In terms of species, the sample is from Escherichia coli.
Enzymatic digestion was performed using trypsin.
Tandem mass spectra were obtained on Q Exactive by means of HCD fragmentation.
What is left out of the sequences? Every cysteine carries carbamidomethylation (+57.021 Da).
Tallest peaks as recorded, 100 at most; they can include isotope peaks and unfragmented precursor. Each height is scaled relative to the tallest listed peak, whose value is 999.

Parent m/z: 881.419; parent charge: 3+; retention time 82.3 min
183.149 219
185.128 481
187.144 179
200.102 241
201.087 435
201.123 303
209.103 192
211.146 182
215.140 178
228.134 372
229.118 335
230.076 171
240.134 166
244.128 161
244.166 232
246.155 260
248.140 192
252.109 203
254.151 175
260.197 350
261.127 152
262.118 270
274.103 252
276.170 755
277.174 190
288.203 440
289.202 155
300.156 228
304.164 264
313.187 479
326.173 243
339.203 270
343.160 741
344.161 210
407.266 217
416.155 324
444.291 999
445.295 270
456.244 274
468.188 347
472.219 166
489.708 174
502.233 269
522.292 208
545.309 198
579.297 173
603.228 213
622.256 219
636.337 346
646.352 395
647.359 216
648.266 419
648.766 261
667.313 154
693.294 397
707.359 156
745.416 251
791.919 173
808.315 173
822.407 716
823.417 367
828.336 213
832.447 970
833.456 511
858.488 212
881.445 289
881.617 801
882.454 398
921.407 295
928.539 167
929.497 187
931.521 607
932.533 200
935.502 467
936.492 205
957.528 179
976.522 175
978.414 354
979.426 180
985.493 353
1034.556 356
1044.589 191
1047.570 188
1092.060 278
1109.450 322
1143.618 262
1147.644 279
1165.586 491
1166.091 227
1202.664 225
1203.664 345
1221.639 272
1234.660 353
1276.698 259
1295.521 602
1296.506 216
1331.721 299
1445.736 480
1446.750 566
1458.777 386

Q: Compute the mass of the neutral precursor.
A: 2641.235 Da, which is the difference m/z − 1.00728 multiplied by 3.

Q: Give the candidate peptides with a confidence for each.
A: AN[+0.9840]SGHPGAPMGMADIAEVLWNDFLK
Confidence in the match: 0.98

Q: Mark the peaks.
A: 260.197 y2+, 274.103 b3+, 300.156 int ADI, 407.266 y3+, 416.155 int WND, 468.188 b5+, 489.708 b11++, 522.292 y4+, 603.228 int PMGMAD, 622.256 b7+, 636.337 y5+, 648.266 b14++, 648.766 b14++ isotope, 693.294 b8+, 822.407 y6+, 823.417 y6+ isotope, 921.407 b10+, 935.502 y7+, 978.414 b11+, 979.426 b11+ isotope, 1034.556 y8+, 1109.450 b12+, 1234.660 y10+, 1295.521 b14+, 1445.736 y12-NH3+, 1446.750 y12-NH3+ isotope

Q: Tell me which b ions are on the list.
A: b3, b5, b7, b8, b10, b11, b12 and b14.